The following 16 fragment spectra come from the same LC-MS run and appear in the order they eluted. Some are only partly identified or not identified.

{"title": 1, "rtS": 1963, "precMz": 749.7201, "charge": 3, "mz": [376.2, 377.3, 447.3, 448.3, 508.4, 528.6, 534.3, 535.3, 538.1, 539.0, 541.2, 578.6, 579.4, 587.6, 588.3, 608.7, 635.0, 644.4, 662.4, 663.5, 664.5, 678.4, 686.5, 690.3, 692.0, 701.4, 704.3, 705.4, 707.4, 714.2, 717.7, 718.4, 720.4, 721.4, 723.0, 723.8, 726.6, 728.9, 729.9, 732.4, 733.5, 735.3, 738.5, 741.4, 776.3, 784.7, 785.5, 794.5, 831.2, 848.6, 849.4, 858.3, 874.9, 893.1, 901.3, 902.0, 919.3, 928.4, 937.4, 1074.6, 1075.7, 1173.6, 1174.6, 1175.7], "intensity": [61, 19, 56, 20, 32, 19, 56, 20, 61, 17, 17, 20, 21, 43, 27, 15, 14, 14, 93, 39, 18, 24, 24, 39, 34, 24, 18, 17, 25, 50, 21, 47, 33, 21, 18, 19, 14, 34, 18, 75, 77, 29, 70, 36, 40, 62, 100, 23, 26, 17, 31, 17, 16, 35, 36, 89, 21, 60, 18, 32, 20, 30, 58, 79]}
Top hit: (+229.16)-M(+15.99)AASRSAGEAGPGGSQ(+0.98)GRVVR
P(correct): 60%
Lower-ranked matches: (+229.16)-M(+15.99)AASRSAGEAGPGGSQGRVVR isolated at M+1 (5%)
The 1 Da shift has two readings: isotope or deamidation.
Interpreted peaks (top candidate):
849.4,b6+
723.8,b14++
692.0,b20+++
588.3,b4-H2O+

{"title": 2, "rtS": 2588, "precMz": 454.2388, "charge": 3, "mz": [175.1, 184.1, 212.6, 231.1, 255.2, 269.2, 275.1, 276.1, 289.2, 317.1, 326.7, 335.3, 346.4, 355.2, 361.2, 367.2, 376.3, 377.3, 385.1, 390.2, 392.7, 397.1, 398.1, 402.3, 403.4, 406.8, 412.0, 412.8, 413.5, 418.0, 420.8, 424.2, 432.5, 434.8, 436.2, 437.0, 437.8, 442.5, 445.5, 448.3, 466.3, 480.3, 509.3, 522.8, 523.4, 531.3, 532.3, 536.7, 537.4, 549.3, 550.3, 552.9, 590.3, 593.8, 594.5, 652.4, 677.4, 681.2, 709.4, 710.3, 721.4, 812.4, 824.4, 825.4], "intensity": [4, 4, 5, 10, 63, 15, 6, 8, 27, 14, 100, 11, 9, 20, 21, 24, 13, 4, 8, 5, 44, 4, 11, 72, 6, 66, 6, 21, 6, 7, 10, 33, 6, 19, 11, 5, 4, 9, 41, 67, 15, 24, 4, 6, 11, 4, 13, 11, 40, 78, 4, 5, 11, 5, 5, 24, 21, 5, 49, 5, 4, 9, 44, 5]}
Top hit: (+229.16)-HGIN(+0.98)C(+57.02)FINR
P(correct): 99%
Monoisotopic mass: 1359.6920 Da
Bonds covered: 8 of 8
Taxon: Homo sapiens
Order not fixed by the main ion series: none
Interpreted peaks:
175.1,y1+ +R
289.2,y2+ +N
402.3,y3+ +I
549.3,y4+ +F
275.1,y4++
709.4,y5+ +C(+57.02)
355.2,y5++
824.4,y6+ +N(+0.98)
412.8,y6++
367.2,b1+ +(+229.16)-H
184.1,b1++
424.2,b2+ +G
212.6,b2++
537.4,b3+ +I
269.2,b3++
652.4,b4+ +N(+0.98)
326.7,b4++
812.4,b5+ +C(+57.02)
406.8,b5++
480.3,b6++ +F
536.7,b7++ +I
593.8,b8++ +N
532.3,y4-NH3+
509.3,a3+
448.3,p-H2O+++
403.4,y3+ iso1
550.3,y4+ iso1
710.3,y5+ iso1
825.4,y6+ iso1

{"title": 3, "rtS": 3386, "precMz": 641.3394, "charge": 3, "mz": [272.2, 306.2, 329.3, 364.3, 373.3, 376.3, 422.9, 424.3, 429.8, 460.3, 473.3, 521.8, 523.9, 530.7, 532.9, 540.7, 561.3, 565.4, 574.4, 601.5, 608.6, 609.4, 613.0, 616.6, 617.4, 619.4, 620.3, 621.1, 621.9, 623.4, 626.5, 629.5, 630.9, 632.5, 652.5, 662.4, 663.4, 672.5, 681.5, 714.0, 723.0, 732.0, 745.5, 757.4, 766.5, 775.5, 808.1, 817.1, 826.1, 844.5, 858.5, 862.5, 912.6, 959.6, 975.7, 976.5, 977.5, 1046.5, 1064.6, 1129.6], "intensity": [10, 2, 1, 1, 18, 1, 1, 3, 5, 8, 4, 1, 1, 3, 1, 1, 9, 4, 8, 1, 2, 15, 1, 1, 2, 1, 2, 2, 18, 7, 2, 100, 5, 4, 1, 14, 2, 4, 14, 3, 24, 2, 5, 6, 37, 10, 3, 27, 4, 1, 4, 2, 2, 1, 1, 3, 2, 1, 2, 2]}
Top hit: (+229.16)-SVANSGLSDSLTTSTPR
P(correct): 99%
Monoisotopic mass: 1920.9955 Da
Bonds covered: 10 of 16
Taxon: Homo sapiens
Order not fixed by the main ion series: S1-G6, P16-R17
Interpreted peaks:
272.2,y2+ +PR
373.3,y3+ +T
460.3,y4+ +S
561.3,y5+ +T
662.4,y6+ +T
862.5,y8+ +SL
1064.6,y10+ +SD
745.5,b6+
858.5,b7+ +L
473.3,b8++ +S
574.4,b10++ +DS
630.9,b11++ +L
681.5,b12++ +T
732.0,b13++ +T
826.1,b15++ +ST
757.4,y7-H2O+
565.4,b10-H2O++
621.9,b11-H2O++
672.5,b12-H2O++
723.0,b13-H2O++
766.5,b14-H2O++
817.1,b15-H2O++
775.5,y7+ or b14++
663.4,y6+ iso1

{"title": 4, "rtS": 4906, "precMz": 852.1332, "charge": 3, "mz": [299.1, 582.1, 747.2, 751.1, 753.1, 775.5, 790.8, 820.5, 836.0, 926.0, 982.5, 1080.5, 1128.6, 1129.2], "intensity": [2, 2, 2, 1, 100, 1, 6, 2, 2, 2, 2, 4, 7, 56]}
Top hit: NALPPVLTTVNGQSPPEHSAPAK(+229.16)
P(correct): 60%
Interpreted peaks:
582.1,y9++
926.0,y16++
982.5,y17++ +L
1080.5,y19++ +PV
1128.6,y20++ +P
753.1,y20+++
790.8,y21+++ +L
299.1,b3+ +NAL

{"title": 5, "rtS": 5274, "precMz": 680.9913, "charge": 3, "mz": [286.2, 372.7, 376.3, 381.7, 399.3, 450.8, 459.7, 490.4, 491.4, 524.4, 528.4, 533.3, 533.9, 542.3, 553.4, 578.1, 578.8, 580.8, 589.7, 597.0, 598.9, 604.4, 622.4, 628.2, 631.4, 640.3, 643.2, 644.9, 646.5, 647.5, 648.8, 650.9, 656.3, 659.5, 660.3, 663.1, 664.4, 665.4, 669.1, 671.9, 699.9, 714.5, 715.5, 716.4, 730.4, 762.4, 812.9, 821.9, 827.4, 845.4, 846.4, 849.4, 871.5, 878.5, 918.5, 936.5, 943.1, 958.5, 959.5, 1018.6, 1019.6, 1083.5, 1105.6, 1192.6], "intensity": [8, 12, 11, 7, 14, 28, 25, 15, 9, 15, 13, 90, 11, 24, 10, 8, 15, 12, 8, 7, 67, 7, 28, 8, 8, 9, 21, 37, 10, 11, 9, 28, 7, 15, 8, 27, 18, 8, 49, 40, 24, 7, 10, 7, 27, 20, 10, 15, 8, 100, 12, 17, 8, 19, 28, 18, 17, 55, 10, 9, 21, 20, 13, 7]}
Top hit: (+229.16)-TDASSASSFLDSDELE(-18.01)R
P(correct): 80%
Interpreted peaks:
286.2,y2+ +E(-18.01)R
399.3,y3+ +L
528.4,y4+ +E
643.2,y5+ +D
730.4,y6+ +S
845.4,y7+ +D
958.5,y8+ +L
1105.6,y9+ +F
553.4,y9++
1192.6,y10+ +S
597.0,y10++
640.3,y11++ +S
604.4,b4+
762.4,b6+ +SA
849.4,b7+ +S
936.5,b8+ +S
1083.5,b9+ +F
542.3,b9++
598.9,b10++ +L
656.3,b11++ +D
699.9,b12++ +S
821.9,b14++ +DE
878.5,b15++ +L
827.4,y7-H2O+
631.4,y11-H2O++
918.5,b8-H2O+
459.7,b8-H2O++
533.3,b9-H2O++
647.5,b11-H2O++
812.9,b14-H2O++
846.4,y7+ iso1
959.5,y8+ iso1

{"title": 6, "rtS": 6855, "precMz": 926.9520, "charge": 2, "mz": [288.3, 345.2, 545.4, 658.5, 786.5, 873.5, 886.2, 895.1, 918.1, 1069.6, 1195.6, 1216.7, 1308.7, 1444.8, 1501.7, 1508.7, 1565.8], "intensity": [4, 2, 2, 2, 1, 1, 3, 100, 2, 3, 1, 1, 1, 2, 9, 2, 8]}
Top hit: (+229.16)-DSLLQD(-18.01)GEFSM(+15.99)DLR
P(correct): 60%
Lower-ranked matches: (+229.16)-DSLLQDGE(-18.01)FSM(+15.99)DLR (25%)
Positional isomers that this scan does not fully resolve.
Taxon: Homo sapiens
Interpreted peaks (top candidate):
288.3,y2+ +LR
1195.6,y10+
1308.7,y11+ +L
1508.7,y13+ +SL
345.2,b1+ +(+229.16)-D
545.4,b3+ +SL
658.5,b4+ +L
786.5,b5+ +Q
1069.6,b8+ +D(-18.01)GE
1216.7,b9+ +F
1565.8,b12+ +SM(+15.99)D
918.1,p-H2O++

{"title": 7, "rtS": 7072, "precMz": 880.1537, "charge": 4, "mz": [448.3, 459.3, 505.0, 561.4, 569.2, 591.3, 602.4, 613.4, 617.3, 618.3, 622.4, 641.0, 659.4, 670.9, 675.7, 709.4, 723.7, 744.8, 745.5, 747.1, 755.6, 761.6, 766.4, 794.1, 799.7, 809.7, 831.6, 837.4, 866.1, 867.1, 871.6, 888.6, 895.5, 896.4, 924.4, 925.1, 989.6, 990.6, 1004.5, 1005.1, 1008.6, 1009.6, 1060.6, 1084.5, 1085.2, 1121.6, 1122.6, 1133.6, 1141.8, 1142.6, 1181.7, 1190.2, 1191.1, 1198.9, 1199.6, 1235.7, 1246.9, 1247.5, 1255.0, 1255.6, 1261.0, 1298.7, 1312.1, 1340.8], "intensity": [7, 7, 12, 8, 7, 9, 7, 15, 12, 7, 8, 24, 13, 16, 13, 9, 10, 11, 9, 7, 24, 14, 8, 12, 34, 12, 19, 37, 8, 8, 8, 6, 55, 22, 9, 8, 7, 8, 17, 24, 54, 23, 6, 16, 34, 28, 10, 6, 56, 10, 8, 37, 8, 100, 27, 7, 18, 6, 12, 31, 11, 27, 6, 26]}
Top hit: (+229.16)-NDYSGEILNNC(+57.02)C(+57.02)VMEYHQATGTLSAHFR isolated at M+1
P(correct): 45%
Lower-ranked matches: (+229.16)-NDYSGEILNN(+0.98)C(+57.02)C(+57.02)VMEYHQATGTLSAHFR (40%)
The 1 Da shift has two readings: isotope or deamidation.
Taxon: Homo sapiens
Interpreted peaks (top candidate):
617.3,y5+
831.6,y7+ +TL
888.6,y8+ +G
989.6,y9+ +T
1060.6,y10+ +A
809.7,y14++
924.4,y16++ +VM
1004.5,y17++ +C(+57.02)
1084.5,y18++ +C(+57.02)
723.7,y18+++
1141.8,y19++ +N
761.6,y19+++
1198.9,y20++ +N
799.7,y20+++
1255.0,y21++ +L
837.4,y21+++
622.4,b3+ +(+229.16)-NDY
709.4,b4+ +S
766.4,b5+ +G
895.5,b6+ +E
1008.6,b7+ +I
1121.6,b8+ +L
1235.7,b9+ +N
871.6,y8-NH3+
866.1,y15-H2O++
990.6,b7-H2O+
896.4,b6+ iso1
1009.6,b7+ iso1
1122.6,b8+ iso1

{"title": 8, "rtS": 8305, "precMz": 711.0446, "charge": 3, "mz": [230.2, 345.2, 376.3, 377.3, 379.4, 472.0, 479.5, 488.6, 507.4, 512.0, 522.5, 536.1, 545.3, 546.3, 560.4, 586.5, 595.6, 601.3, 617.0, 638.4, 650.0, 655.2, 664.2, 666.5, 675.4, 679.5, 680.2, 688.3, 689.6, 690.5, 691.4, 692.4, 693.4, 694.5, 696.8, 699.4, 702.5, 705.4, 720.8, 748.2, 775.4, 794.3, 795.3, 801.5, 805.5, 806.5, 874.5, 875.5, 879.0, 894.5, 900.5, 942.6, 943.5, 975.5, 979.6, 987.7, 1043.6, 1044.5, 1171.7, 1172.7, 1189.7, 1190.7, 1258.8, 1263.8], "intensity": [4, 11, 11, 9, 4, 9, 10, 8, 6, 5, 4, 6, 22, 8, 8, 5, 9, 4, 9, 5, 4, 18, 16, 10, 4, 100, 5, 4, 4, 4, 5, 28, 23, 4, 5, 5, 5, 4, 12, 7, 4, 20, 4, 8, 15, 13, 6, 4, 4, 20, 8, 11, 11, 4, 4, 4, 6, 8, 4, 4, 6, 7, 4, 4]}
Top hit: (+229.16)-N(+0.98)GGTQSVTLTHLFPLC(+57.02)R
P(correct): 90%
Monoisotopic mass: 2130.1095 Da
Bonds covered: 11 of 16
Taxon: Homo sapiens
Order not fixed by the main ion series: G2-T4, P14-R17
Interpreted peaks:
545.3,y4+
692.4,y5+ +F
805.5,y6+ +L
942.6,y7+ +H
472.0,y7++
1043.6,y8+ +T
522.5,y8++
345.2,b1+ +(+229.16)-N(+0.98)
560.4,b4+ +GGT
688.3,b5+ +Q
775.4,b6+ +S
874.5,b7+ +V
975.5,b8+ +T
488.6,b8++
1189.7,b10+ +LT
595.6,b10++
664.2,b11++ +H
720.8,b12++ +L
794.3,b13++ +F
675.4,y5-NH3+
479.5,b8-H2O++
1171.7,b10-H2O+
546.3,y4+ iso1
875.5,b7+ iso1

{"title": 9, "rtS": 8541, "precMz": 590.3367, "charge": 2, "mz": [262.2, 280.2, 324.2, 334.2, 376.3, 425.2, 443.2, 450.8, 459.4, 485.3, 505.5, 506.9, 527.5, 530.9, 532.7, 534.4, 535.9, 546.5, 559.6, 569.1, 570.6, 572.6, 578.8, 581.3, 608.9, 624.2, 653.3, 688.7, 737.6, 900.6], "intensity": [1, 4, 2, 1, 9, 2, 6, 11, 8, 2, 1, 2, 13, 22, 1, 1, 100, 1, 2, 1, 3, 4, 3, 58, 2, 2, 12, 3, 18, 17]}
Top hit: (+229.16)-VVVPIYC(+57.02)T
P(correct): 98%
Monoisotopic mass: 1178.6572 Da
Bonds covered: 3 of 7
Taxon: Homo sapiens
Order not fixed by the main ion series: V1-V3, P4-I5, C7-T8
Interpreted peaks:
280.2,y2+ +C(+57.02)T
443.2,y3+ +Y
653.3,y5+ +PI
527.5,b3+ +(+229.16)-VVV
737.6,b5+ +PI
900.6,b6+ +Y
581.3,p-H2O++

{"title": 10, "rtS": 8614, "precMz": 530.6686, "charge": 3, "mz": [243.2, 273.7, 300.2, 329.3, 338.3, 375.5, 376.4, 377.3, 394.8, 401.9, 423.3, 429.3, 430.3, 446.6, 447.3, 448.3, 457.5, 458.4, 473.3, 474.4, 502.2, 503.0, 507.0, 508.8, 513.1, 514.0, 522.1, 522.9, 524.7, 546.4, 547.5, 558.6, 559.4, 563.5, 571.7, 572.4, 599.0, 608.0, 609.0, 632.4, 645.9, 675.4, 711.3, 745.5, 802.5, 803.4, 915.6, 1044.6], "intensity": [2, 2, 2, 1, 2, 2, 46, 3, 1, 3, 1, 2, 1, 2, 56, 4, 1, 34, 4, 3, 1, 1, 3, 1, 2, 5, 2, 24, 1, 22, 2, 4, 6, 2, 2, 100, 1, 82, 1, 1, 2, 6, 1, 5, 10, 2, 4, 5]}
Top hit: (+229.16)-SLTTLGLEVAK(+229.16)
P(correct): 99%
Monoisotopic mass: 1588.9806 Da
Bonds covered: 6 of 10
Taxon: Homo sapiens
Order not fixed by the main ion series: S1-L5
Interpreted peaks:
376.4,y1+ +K(+229.16)
447.3,y2+ +A
546.4,y3+ +V
675.4,y4+ +E
745.5,b5+
802.5,b6+ +G
401.9,b6++
915.6,b7+ +L
458.4,b7++
1044.6,b8+ +E
522.9,b8++
572.4,b9++ +V
608.0,b10++ +A
429.3,y2-H2O+
514.0,b8-H2O++
563.5,b9-H2O++
377.3,y1+ iso1
448.3,y2+ iso1
547.5,y3+ iso1
803.4,b6+ iso1

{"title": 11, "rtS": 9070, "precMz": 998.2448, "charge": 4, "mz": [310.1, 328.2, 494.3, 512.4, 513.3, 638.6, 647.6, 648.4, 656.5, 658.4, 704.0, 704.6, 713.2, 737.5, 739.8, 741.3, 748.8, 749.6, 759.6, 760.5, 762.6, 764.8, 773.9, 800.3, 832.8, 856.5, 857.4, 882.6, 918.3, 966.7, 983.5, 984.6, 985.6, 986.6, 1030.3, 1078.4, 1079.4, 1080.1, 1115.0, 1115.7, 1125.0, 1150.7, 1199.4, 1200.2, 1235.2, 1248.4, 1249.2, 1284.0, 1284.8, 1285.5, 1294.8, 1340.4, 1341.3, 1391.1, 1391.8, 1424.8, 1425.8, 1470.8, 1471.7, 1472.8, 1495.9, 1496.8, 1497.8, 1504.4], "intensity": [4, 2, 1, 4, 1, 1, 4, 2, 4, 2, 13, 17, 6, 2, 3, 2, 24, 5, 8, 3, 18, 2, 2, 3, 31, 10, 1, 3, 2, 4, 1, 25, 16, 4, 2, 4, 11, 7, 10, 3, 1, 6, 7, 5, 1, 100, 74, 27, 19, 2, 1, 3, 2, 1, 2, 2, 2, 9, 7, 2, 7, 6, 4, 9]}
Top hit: (+229.16)-LTVDTPGAPETLAPVAAPEEDK(+229.16)DSEAEVEVES(+79.97)R
P(correct): 40%
Lower-ranked matches: (+229.16)-LTVDTPGAPETLAPVAAPEEDK(+229.16)DS(+79.97)EAEVEVESR (35%)
Positional isomers that this scan does not fully resolve.
Interpreted peaks (top candidate):
1079.4,y16++
1115.0,y17++ +A
1248.4,y20++ +PVA
832.8,y20+++
1284.0,y21++ +A
1340.4,y22++ +L
759.6,b5+
856.5,b6+ +P
984.6,b8+ +GA
1495.9,b13+
748.8,b13++
760.5,b5+ iso1
857.4,b6+ iso1
985.6,b8+ iso1

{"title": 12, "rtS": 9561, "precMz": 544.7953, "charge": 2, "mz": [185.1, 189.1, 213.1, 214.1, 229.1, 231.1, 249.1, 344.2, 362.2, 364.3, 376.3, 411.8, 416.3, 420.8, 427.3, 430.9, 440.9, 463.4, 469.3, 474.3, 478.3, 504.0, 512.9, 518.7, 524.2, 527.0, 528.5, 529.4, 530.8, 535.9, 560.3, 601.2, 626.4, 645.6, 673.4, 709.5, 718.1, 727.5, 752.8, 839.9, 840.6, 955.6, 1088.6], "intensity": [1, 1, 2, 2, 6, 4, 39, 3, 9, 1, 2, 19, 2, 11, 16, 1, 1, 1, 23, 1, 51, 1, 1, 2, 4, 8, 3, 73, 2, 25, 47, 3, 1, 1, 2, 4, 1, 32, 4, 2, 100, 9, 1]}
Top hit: (+229.16)-WLPTIDD
P(correct): 99%
Monoisotopic mass: 1087.5753 Da
Bonds covered: 6 of 6
Taxon: Homo sapiens
Order not fixed by the main ion series: none
Interpreted peaks:
249.1,y2+ +DD
362.2,y3+ +I
560.3,y5+ +PT
673.4,y6+ +L
416.3,b1+ +(+229.16)-W
529.4,b2+ +L
626.4,b3+ +P
727.5,b4+ +T
840.6,b5+ +I
955.6,b6+ +D
231.1,y2-H2O+
344.2,y3-H2O+
709.5,b4-H2O+
535.9,p-H2O++

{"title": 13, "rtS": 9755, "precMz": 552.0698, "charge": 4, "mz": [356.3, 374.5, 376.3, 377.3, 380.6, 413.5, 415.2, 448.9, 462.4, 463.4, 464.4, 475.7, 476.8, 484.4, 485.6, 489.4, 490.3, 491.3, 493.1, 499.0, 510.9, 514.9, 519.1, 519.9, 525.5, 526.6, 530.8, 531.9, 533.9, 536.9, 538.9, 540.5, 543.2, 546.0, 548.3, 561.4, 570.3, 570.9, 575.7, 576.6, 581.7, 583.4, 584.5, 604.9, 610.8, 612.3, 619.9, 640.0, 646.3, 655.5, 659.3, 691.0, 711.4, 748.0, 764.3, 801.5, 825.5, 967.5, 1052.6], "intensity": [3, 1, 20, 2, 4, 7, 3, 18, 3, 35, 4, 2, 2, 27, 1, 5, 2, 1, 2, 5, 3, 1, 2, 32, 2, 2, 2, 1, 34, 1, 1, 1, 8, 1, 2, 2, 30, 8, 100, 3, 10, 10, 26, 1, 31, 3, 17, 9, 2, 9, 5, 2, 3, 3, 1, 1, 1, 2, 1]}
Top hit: no confident match

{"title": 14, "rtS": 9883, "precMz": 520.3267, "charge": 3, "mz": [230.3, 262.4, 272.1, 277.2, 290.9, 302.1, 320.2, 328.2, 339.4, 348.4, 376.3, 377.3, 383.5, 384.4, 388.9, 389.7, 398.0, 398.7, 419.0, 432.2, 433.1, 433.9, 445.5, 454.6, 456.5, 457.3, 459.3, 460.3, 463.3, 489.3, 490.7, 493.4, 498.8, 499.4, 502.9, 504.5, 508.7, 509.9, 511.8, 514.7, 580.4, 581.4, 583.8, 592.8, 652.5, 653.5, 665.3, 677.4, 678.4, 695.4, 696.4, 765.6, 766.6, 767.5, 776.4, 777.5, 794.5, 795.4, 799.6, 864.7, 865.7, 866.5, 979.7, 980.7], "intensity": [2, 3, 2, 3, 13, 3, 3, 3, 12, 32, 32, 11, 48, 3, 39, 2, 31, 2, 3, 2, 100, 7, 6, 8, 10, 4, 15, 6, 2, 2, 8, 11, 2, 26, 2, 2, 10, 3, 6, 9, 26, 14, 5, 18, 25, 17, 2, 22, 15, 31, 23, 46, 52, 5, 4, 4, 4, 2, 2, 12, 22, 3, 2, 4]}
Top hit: (+229.16)-LIPVLVN(+0.98)GM(+15.99)K(+229.16)
P(correct): 99%
Monoisotopic mass: 1557.9570 Da
Bonds covered: 6 of 9
Taxon: Homo sapiens
Order not fixed by the main ion series: L1-I2, P3-V4, G8-M9
Interpreted peaks:
376.3,y1+ +K(+229.16)
580.4,y3+ +GM(+15.99)
290.9,y3++
695.4,y4+ +N(+0.98)
348.4,y4++
794.5,y5+ +V
398.0,y5++
454.6,y6++ +L
456.5,b2+ +(+229.16)-LI
652.5,b4+ +PV
765.6,b5+ +L
383.5,b5++
864.7,b6+ +V
433.1,b6++
979.7,b7+ +N(+0.98)
592.8,b9++ +GM(+15.99)
677.4,y4-H2O+
514.7,p-H2O+++
377.3,y1+ iso1
795.4,y5+ iso1

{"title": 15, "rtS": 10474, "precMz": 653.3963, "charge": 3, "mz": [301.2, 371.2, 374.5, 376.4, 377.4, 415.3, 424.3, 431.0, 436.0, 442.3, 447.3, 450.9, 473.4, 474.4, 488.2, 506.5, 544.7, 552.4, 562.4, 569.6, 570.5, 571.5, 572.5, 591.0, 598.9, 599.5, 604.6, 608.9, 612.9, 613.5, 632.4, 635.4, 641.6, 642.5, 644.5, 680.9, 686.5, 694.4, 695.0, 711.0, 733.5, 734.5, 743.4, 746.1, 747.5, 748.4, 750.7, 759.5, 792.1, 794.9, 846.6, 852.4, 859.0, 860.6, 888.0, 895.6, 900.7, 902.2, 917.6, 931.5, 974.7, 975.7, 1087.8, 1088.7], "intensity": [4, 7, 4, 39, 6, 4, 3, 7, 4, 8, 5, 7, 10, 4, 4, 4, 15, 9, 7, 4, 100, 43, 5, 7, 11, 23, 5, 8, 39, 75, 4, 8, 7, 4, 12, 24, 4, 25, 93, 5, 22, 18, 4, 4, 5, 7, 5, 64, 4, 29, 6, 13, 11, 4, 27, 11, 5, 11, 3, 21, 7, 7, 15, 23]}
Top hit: (+229.16)-LYQLLNLHYPPK(+229.16) isolated at M+1
P(correct): 98%
Monoisotopic mass: 1956.1602 Da
Bonds covered: 10 of 11
Taxon: Homo sapiens
Order not fixed by the main ion series: L1-Y2
Interpreted peaks:
376.4,y1+ +K(+229.16)
473.4,y2+ +P
570.5,y3+ +P
733.5,y4+ +Y
442.3,y9+++
506.5,b2+ +(+229.16)-LY
747.5,b4+ +QL
860.6,b5+ +L
974.7,b6+ +N
1087.8,b7+ +L
544.7,b7++
612.9,b8++ +H
694.4,b9++ +Y
552.4,y3-H2O+
377.4,y1+ iso1
571.5,y3+ iso1

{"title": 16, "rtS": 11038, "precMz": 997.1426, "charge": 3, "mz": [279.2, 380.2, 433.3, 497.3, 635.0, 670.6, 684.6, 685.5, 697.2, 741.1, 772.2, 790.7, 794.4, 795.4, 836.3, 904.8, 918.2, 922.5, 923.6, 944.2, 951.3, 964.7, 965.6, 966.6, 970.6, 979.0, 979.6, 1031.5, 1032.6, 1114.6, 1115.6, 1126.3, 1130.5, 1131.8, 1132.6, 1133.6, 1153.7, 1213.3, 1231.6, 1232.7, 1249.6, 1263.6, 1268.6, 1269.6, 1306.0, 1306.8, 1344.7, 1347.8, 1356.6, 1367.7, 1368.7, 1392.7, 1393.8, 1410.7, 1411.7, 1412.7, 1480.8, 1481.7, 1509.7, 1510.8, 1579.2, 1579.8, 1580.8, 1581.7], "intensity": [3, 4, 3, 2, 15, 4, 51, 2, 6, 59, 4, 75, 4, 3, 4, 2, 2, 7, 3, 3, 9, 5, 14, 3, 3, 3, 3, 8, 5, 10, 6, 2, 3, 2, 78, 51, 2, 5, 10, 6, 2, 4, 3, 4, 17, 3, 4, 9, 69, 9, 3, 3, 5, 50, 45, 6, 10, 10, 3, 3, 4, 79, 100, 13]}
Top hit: (+229.16)-LAGYC(+57.02)QAC(+57.02)DVLVPSSDSTSQQLTPY
P(correct): 90%
Monoisotopic mass: 2988.4048 Da
Bonds covered: 10 of 24
Taxon: Homo sapiens
Order not fixed by the main ion series: L1-C5, A7-C8, P13-T18, S19-L22, P24-Y25
Interpreted peaks:
279.2,y2+ +PY
380.2,y3+ +T
836.3,y7+
1410.7,y13+
1509.7,y14+ +V
794.4,b5+
922.5,b6+ +Q
1153.7,b8+ +AC(+57.02)
1268.6,b9+ +D
635.0,b9++
1367.7,b10+ +V
684.6,b10++
1480.8,b11+ +L
741.1,b11++
1579.8,b12+ +V
790.7,b12++
1306.0,b22++
1356.6,b23++ +T
1392.7,y13-H2O+
965.6,a7+
923.6,b6+ iso1
1368.7,b10+ iso1
1411.7,y13+ iso1
1481.7,b11+ iso1
1510.8,y14+ iso1

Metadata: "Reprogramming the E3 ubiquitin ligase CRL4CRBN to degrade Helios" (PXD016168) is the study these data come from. The specimen is from Homo sapiens. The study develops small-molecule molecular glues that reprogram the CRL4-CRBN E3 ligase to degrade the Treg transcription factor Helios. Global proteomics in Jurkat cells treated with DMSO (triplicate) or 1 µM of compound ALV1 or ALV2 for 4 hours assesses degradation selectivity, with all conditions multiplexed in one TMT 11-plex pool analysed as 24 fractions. The proteins were cleaved with trypsin. Instrument used: Orbitrap Fusion Lumos. Fragmentation used: CID. MS2 resolution: low (0.5 m/z tolerance).